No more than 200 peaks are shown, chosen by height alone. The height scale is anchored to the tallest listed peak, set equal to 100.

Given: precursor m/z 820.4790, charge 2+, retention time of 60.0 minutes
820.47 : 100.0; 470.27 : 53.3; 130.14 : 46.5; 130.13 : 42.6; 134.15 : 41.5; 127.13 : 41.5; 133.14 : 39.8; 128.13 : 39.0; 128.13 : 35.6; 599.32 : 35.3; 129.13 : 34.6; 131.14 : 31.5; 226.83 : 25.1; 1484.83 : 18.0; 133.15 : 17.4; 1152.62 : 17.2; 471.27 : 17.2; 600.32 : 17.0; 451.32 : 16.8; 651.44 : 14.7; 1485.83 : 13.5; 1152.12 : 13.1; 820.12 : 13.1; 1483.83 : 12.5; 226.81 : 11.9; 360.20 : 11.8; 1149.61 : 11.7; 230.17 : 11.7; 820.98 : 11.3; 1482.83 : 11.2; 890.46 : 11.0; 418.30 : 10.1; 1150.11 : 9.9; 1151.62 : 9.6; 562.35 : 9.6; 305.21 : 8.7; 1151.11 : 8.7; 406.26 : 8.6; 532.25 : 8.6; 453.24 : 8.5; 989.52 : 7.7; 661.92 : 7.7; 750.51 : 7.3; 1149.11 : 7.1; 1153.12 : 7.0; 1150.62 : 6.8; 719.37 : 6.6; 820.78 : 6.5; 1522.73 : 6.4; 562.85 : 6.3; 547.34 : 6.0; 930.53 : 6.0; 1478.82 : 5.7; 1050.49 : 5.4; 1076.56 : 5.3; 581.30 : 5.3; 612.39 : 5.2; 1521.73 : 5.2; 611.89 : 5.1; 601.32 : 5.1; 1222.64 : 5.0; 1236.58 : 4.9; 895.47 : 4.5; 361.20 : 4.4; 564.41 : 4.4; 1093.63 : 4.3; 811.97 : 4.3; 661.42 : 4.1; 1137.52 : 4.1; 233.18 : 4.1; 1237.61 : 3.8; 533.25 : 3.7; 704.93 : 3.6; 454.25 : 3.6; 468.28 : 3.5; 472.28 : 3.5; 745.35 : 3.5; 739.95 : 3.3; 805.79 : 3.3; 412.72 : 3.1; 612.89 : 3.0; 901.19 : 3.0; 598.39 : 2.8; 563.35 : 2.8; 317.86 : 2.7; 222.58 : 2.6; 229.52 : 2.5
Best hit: [TMTpro]-LEGGNDVSLK[TMTpro], confident
Elemental formula: C59[13C]14H124N14[15N]4O23
Calculated mass: 1638.9438 Da
Precursor mass error: -0.2 ppm
Interpreted peaks: 451.32 -> y1, 564.41 -> y2, 651.44 -> y3, 750.51 -> y4, 1093.63 -> y8, 418.30 -> b1, 547.34 -> b2, 890.46 -> b6, 989.52 -> b7, 1076.56 -> b8, 811.97 -> parent-NH3 2+, 820.47 -> parent 2+, 305.21 -> intact tag, 127.13 -> reporter ion, 128.13 -> reporter ion, 128.13 -> reporter ion, 129.13 -> reporter ion, 130.13 -> reporter ion, 130.14 -> reporter ion, 131.14 -> reporter ion, 133.14 -> reporter ion, 133.15 -> reporter ion, 134.15 -> reporter ion, 820.98 -> parent 2+ isotope

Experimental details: The digesting enzyme was trypsin. Spectrometer: Orbitrap Fusion Lumos.